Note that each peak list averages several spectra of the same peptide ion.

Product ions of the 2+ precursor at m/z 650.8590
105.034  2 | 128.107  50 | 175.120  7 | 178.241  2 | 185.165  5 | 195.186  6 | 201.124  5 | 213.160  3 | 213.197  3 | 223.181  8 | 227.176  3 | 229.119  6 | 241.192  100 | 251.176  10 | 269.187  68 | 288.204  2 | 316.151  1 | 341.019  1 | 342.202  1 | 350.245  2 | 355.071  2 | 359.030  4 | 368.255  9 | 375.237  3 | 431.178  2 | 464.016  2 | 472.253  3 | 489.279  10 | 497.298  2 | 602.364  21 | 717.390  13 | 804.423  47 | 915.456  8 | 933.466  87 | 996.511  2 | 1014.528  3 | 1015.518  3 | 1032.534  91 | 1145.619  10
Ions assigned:
y1: 175.12
y2: 288.20
y3: 375.24
y4: 489.28
y5: 602.36
y6: 717.39
y7: 804.42
y8: 933.47
y9: 1032.53
y10: 1145.62
b2: 269.19
b3: 368.26
b4: 497.30
y4-NH3: 472.25
y8-H2O: 915.46
y9-H2O: 1014.53
b2-H2O: 251.18
b3-H2O: 350.25
a1: 128.11
a2: 241.19
int. LV-CO: 185.17
int. SI: 201.12
int. LV: 213.16
int. VE: 229.12
int. VES: 316.15
int. LVE: 342.20
int. VESD: 431.18
y9-H2O M+1: 1015.52
ID: [+42.0106]-LLVESDINSIR
Conf.: very strong, 99%
Next best: nothing close
Formula: C56H97N15O20
Protein: Keratin, type I cuticular Ha4 (KRT34, O76011)

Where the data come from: Sample organism: Homo sapiens. Fragmentation used: HCD.